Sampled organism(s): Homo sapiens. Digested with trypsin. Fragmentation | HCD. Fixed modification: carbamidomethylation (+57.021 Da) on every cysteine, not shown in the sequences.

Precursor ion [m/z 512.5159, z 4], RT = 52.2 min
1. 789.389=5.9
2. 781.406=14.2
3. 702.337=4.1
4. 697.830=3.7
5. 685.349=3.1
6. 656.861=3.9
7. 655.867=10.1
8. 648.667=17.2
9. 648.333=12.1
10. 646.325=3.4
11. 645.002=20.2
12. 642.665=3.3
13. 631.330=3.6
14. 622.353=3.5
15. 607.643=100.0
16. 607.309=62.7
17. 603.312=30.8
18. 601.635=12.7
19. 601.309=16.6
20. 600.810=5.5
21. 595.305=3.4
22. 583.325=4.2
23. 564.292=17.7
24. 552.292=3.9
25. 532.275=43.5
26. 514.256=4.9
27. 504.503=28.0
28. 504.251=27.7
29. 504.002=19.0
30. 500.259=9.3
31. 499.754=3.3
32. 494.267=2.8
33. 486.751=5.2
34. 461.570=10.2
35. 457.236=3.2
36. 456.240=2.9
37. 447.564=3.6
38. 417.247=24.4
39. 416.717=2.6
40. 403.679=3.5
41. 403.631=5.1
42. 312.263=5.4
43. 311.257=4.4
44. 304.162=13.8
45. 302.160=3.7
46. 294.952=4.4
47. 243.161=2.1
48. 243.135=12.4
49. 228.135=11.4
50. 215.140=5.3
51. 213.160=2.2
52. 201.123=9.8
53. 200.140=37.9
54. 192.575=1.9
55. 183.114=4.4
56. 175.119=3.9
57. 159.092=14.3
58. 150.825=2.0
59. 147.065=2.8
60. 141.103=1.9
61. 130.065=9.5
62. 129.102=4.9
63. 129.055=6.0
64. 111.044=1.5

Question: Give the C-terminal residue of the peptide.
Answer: The residue is arginine (R).

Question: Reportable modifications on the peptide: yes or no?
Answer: No modification to report.

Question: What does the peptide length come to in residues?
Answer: A total of 17 residues.

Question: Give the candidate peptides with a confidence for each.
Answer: NLEGREFVKNAWADIER [0.99]

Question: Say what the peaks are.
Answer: 159.092 -> Imm-W, 175.119 -> y(1), 200.140 -> a(2), 215.140 -> internal LE-CO, 228.135 -> b(2), 243.135 -> internal LE, 302.160 -> y(5)²⁺, 304.162 -> y(2), 417.247 -> y(3), 500.259 -> internal KNAW, 514.256 -> y(4)-H2O, 532.275 -> y(4), 552.292 -> b(5)-H2O, 564.292 -> y(14)³⁺, 603.312 -> y(5), 607.309 -> y(15)³⁺, 607.643 -> y(15)³⁺ 13C, 645.002 -> y(16)³⁺, 789.389 -> y(6)